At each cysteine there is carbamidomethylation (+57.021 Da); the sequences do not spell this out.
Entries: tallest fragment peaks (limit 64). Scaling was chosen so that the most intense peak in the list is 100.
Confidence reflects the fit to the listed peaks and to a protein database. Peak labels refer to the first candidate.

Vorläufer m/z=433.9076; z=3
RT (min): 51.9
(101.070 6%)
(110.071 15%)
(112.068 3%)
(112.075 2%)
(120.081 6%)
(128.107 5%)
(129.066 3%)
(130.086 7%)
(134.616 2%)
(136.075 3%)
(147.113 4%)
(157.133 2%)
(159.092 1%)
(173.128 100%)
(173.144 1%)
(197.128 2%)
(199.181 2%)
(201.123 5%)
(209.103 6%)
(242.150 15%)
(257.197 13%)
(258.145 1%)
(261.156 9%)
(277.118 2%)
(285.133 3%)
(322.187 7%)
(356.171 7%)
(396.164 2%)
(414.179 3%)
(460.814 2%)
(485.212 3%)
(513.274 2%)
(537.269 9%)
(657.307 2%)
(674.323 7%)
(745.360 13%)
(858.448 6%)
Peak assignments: 101.070 internal GA-CO | 110.071 Imm-H | 120.081 Imm-F | 129.066 internal GA | 130.086 y1-NH3 | 147.113 y1 | 173.128 a2 | 201.123 b2 | 209.103 internal AH | 242.150 internal LGA | 258.145 b3 | 261.156 y2 | 277.118 internal FE | 285.133 internal HF | 322.187 internal LAH | 356.171 internal AHF | 396.164 internal HFE-H2O | 414.179 internal HFE | 485.212 internal AHFE | 513.274 y9-NH3++ | 537.269 y4 | 657.307 y5-NH3 | 674.323 y5 | 745.360 y6 | 858.448 y7
ID: SLGALLAHFENK (0.99)
Monoisotopic mass: 1298.6983 Da; Backbone bonds with an ion: 8 of 11; Protein match: Glucose-6-phosphate isomerase (pgi, S6A839); Residues the ladder does not order: S1-L2, A4-L5, F9-E10

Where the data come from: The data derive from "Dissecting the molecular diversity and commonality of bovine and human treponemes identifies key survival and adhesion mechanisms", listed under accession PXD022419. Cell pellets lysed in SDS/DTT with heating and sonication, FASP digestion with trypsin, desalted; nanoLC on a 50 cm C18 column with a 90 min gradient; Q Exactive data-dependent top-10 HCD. Experimental condition: organism: Treponema pedis; material: cell pellet. Cleaved with trypsin. Source instrument: Q Exactive.